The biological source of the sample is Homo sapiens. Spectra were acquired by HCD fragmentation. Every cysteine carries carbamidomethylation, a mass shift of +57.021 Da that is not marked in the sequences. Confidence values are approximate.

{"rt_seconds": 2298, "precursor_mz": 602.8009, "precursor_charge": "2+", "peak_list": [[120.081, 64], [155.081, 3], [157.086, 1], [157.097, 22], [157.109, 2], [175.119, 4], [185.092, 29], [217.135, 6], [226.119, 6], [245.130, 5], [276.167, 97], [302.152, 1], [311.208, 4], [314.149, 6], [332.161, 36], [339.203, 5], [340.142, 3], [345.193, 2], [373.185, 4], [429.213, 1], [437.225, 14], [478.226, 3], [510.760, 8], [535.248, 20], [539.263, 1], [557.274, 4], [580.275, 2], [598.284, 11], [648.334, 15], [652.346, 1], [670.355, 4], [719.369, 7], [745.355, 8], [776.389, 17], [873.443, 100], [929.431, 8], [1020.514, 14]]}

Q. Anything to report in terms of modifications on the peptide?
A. None to report.

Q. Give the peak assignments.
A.
* 175.12 = y1 +R
* 276.17 = y2 +T
* 478.23 = y4 +SD
* 535.25 = y5 +G
* 648.33 = y6 +L
* 719.37 = y7 +A
* 776.39 = y8 +G
* 873.44 = y9 +P
* 437.23 = y9^2+
* 1020.51 = y10 +F
* 510.76 = y10^2+
* 185.09 = b2 +SP
* 332.16 = b3 +F
* 429.21 = b4 +P
* 557.27 = b6 +GA
* 670.36 = b7 +L
* 929.43 = b10 +GSD
* 157.11 = y1-H2O
* 373.19 = y3-H2O
* 314.15 = b3-H2O
* 539.26 = b6-H2O
* 652.35 = b7-H2O
* 157.10 = a2
* 155.08 = int. PG
* 217.14 = int. PF-CO
* 226.12 = int. PGA
* 245.13 = int. PF
* 302.15 = int. FPG
* 339.20 = int. PGAL
* 120.08 = immonium F

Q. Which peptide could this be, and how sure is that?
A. SPFPGALGSDTR (prob. 0.99)

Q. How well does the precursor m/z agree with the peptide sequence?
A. We calculate m/z 602.8015, so the error is -1.0 ppm.

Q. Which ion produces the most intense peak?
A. The annotation at m/z 873.443 is y9, which stands for the last 9 residues (PGALGSDTR), charge 1+.

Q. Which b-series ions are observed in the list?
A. b2, b3, b4, b6, b7 and b10.